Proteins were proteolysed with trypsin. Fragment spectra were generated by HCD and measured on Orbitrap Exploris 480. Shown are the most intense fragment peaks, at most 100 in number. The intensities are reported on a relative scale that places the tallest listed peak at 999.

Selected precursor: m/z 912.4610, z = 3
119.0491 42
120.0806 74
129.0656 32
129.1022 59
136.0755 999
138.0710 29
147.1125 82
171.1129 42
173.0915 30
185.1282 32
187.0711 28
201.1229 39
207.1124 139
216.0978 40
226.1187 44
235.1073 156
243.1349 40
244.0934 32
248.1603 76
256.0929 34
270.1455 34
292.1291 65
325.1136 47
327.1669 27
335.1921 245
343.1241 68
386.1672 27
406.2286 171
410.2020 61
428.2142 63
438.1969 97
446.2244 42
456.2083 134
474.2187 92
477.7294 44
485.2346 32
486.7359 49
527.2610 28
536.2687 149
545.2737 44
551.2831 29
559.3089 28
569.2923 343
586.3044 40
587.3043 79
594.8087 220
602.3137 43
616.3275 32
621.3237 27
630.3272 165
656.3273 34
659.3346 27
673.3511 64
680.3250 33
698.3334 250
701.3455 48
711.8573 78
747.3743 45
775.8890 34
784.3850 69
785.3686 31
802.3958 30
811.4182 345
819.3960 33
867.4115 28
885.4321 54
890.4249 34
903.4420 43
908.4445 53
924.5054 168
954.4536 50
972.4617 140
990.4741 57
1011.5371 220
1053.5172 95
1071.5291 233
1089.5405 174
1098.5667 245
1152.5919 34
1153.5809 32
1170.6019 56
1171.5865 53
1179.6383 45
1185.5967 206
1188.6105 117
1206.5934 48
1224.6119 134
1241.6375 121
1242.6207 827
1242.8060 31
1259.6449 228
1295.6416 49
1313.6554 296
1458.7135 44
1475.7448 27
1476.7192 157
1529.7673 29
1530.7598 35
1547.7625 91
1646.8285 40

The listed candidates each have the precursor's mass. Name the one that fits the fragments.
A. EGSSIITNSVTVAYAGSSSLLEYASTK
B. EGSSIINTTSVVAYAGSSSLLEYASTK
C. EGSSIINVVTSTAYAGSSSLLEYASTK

Answer: B

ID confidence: 99%
Annotated peaks: 136.0755 (Imm-Y), 1242.6207 (y12), 811.4182 (y7), 569.2923 (y5), 1313.6554 (y13), 698.3334 (y6), 1098.5667 (y10), 335.1921 (y3), 1071.5291 (b11-H2O), 1259.6449 (b13), 1011.5371 (y9), 1185.5967 (y11), 1089.5405 (b11), 406.2286 (y4), 924.5054 (y8), 1476.7192 (y14), 235.1073 (internal-AY), 972.4617 (b10-H2O), 207.1124 (internal-AY-CO), 456.2083 (b5-H2O), 1224.6119 (y12-H2O), 1241.6375 (b13-H2O), 1188.6105 (b12), 474.2187 (b5), 1547.7625 (y15), 147.1125 (y1), 587.3043 (b6), 248.1603 (y2), 784.3850 (b8-H2O), 343.1241 (b4-H2O), 292.1291 (internal-YAG), 673.3511 (a7), 129.1022 (y1-H2O), 990.4741 (b10), 1170.6019 (b12-H2O), 885.4321 (b9-H2O), 908.4445 (y18-NH3^2), 1171.5865 (b12-NH3), 1295.6416 (y13-H2O), 701.3455 (b7), 1458.7135 (y14-H2O), 903.4420 (b9), 171.1129 (internal-VA), 446.2244 (a5), 1646.8285 (y16), 243.1349 (internal-LE), 216.0978 (internal-NT), 201.1229 (internal-SI), 256.0929 (b3-H2O), 680.3250 (y6-H2O), 129.0656 (internal-AG), 785.3686 (b8-NH3), 802.3958 (b8), 551.2831 (y5-H2O), 559.3089 (a6), 187.0711 (b2), 1475.7448 (b15-H2O)